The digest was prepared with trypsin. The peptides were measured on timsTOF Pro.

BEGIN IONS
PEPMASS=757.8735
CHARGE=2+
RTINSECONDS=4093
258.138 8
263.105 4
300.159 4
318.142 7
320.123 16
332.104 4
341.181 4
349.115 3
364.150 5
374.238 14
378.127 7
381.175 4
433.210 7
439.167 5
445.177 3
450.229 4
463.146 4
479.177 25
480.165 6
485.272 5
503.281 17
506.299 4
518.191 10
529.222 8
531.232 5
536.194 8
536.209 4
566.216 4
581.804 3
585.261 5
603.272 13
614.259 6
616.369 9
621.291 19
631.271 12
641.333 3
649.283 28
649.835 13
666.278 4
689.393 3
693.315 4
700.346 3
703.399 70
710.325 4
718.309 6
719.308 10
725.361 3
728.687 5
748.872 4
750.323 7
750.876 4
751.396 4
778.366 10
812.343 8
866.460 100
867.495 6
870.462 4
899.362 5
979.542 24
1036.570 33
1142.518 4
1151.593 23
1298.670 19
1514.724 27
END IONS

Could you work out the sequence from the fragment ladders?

The neutral mass of the precursor (m/z 757.8735, 2+) is 1513.732 Da.

From a start of water plus a proton (19.018), the y ions read from the C-terminal end:
y? 374.238: +355.220 = an unassigned stretch
y? 503.281: +129.043 = E
y? 616.369: +113.088 = L/I
y? 703.399: +87.030 = S
y? 866.460: +163.061 = Y
y? 979.542: +113.082 = L/I
y? 1036.570: +57.028 = G
y? 1151.593: +115.023 = D
y? 1298.670: +147.077 = F
The whole peptide (MH+) lies 216.07 above the last y ion, matching a gap that could be D + T, or E + S

Starting from a proton (1.007), the b series reads from the N-terminus:
b? 364.150: +363.143 = an unassigned stretch
b? 479.177: +115.027 = D
b? 536.194: +57.017 = G
b? 649.283: +113.089 = L/I
b? 812.343: +163.060 = Y

Sequence with mass gaps: [216.07]FDGLYSLE[355.220]. Read L as L or I.

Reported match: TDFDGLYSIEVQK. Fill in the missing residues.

- TD: calculated 216.075, observed 216.07
- VQK: calculated 355.222, observed 355.220
The peptide's calculated mass is 1513.730 Da.

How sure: near certain
Ions assigned: y3 +VQK (374.238), y4 +E (503.281), y5 +I (616.369), y6 +S (703.399), y7 +Y (866.460), y8 +L (979.542), y9 +G (1036.570), y10 +D (1151.593), y11 +F (1298.670), y11 2+ (649.835), b3 +TDF (364.150), b4 +D (479.177), b5 +G (536.194), b6 +L (649.283), b7 +Y (812.343), y4-H2O (485.272), b5-H2O (518.191), b6-H2O (631.271), a6 (621.291), prec-H2O 2+ (748.872), int FDG (320.123), int DFD (378.127), int FDGL (433.210)